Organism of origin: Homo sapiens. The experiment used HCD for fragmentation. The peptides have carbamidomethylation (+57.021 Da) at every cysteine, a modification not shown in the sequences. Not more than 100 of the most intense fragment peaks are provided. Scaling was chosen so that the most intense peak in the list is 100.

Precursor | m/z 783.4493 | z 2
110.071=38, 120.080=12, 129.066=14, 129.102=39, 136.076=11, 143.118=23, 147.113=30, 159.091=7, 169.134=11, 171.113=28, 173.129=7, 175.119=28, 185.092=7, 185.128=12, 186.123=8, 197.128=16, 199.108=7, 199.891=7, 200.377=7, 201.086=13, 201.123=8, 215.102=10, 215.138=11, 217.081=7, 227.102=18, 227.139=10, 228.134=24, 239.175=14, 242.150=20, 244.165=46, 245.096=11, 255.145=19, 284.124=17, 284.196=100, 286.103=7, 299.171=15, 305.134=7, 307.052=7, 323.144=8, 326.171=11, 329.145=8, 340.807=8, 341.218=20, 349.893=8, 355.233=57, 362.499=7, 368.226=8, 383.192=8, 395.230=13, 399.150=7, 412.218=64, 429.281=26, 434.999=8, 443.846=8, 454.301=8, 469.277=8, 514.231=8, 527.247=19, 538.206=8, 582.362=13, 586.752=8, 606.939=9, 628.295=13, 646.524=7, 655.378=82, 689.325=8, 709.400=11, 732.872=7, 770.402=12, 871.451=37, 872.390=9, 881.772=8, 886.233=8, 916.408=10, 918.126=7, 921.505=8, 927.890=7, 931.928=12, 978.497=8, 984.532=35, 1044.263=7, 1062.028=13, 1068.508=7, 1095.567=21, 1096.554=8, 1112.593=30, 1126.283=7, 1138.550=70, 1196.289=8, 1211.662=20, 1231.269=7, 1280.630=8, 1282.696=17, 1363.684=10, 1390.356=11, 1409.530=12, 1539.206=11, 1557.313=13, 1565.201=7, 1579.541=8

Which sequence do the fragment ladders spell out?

The precursor ion (m/z 783.4493, charge 2+) has a neutral mass of 1564.884 Da.

Series: y; read from: C-terminus; start: water plus a proton (19.018):
y1 147.113: +128.095 = K
y2 244.165: +97.052 = P
y4 429.281: +185.116 = tentatively G + K, order unknown
y6 655.378: +226.097 = tentatively E + P, order unknown
y7 770.402: +115.024 = D
y8 871.451: +101.049 = T
y9 984.532: +113.081 = L/I
y10 1112.593: +128.061 = Q
y11 1211.662: +99.069 = V
y12 1282.696: +71.034 = A
Step from the last y ion to MH+: 283.20 = unidentified residues

b ladder, starting at 1.007 for a proton, read from the N-terminus:
b2 171.113: +170.106 = tentatively A + V, or G + L/I, order unknown
b3 284.196: +113.083 = L/I
b4 355.233: +71.037 = A
b5 454.301: +99.068 = V
b6 582.362: +128.061 = Q

These steps get as far as [170.106 Da]LAVQLTD[226.097 Da][185.116 Da]PK, leaving the gaps open. L is written for L/I.

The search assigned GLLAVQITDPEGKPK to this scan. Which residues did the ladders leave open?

170.106: GL, 170.106 by calculation
226.097: PE, 226.095 by calculation
185.116: GK, 185.116 by calculation
Total: 1564.882 Da calculated, 1564.884 Da from the precursor.

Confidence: 99%
What each peak is: 129.10: y1-H2O+; 143.12: a2+; 147.11: y1+; 171.11: b2+; 227.14: y2-NH3+; 244.17: y2+; 284.12: internal PEG; 284.20: b3+; 299.17: internal AVQ; 341.22: internal VQI; 355.23: b4+; 399.15: internal DPEG; 412.22: internal PEGK; 429.28: y4+; 454.30: b5+; 582.36: b6+; 655.38: y6+; 770.40: y7+; 871.45: y8+; 984.53: y9+; 1095.57: y10-NH3+; 1112.59: y10+; 1211.66: y11+; 1282.70: y12+